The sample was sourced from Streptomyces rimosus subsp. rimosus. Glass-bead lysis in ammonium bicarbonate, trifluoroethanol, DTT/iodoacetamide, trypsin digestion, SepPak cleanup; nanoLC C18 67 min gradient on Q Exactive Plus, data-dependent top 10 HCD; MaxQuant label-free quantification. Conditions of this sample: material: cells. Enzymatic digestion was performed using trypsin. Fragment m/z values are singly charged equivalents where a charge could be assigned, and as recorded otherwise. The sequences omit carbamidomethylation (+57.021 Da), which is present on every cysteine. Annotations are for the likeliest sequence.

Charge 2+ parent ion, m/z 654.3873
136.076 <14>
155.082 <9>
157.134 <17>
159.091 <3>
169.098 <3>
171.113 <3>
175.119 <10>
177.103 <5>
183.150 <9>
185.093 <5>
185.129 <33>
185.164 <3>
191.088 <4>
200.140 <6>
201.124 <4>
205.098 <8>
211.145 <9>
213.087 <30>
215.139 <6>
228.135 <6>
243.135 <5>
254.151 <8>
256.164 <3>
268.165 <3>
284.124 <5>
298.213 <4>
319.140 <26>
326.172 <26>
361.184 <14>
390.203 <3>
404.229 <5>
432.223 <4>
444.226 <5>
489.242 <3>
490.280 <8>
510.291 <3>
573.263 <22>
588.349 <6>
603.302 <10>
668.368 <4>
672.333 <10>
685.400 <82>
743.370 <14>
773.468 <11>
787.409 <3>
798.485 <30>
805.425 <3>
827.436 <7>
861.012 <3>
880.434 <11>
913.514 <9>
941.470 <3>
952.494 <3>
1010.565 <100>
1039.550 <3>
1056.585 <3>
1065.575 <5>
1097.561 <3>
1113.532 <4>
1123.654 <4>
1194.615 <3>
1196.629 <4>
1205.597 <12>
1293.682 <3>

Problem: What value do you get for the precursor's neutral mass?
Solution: 1306.760 Da, from (m/z − 1.00728) × 2.

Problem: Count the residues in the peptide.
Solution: It contains 13 residues.

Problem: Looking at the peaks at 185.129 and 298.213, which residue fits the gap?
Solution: The separation is 113.084, consistent with leucine or isoleucine (L/I) at residue mass 113.084.

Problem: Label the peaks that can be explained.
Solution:
| m/z | ion |
|---|---|
| 175.119 | y1 |
| 588.349 | y6 |
| 685.400 | y7 |
| 798.485 | y8 |
| 913.514 | y9 |
| 1010.565 | y10 |
| 1123.654 | y11 |
| 185.129 | b2 |
| 298.213 | b3 |
| 510.291 | b5 |
| 668.368 | y7-NH3 |
| 157.134 | a2 |
| 155.082 | int PG |
| 171.113 | int GL |
| 183.150 | int LP-CO |
| 185.093 | int PD-CO |
| 211.145 | int LP |
| 213.087 | int PD |
| 215.139 | int LT |
| 268.165 | int LPG |
| 326.172 | int LPD |

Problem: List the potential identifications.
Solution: ALLPDLPGLTAAR - very high